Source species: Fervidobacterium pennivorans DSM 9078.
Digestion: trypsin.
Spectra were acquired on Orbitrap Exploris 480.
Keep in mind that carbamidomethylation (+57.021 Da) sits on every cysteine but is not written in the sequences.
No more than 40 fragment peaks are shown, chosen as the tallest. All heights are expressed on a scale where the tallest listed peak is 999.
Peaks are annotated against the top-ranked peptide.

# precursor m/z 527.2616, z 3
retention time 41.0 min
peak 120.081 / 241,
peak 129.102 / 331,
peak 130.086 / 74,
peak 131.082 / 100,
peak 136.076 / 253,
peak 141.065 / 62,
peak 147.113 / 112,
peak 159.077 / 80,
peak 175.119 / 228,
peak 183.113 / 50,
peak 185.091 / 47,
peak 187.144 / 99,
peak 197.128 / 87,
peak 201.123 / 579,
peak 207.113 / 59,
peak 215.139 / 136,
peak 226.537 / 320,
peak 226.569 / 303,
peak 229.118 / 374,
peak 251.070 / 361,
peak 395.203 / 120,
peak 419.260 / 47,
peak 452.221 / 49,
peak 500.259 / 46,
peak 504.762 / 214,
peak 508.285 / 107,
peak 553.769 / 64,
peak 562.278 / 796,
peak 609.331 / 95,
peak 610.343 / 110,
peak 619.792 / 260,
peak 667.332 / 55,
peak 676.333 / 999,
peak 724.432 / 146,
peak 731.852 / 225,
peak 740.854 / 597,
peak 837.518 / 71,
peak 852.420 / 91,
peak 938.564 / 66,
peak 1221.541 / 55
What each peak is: 136.076 (imm Y), 175.119 (y1), 187.144 (TL-CO internal), 197.128 (TL-H2O internal), 201.123 (a2), 215.139 (TL internal), 229.118 (b2), 395.203 (y3), 504.762 (y8++), 508.285 (y4), 553.769 (y9-NH3++), 562.278 (y9++), 609.331 (y5), 619.792 (y10++), 667.332 (y11-H2O++), 676.333 (y11++), 731.852 (y12-H2O++), 740.854 (y12++), 852.420 (y7), 1221.541 (y10-NH3)
Call: VELDDRNETLGYR
Confidence: 99%
Modifications: none
Formula: C66H106N20O25
Precursor mass error: -0.5 ppm
Share of listed intensity explained: 67%
Backbone bonds with an ion: 10 of 12
Neutral mass: 1578.763 Da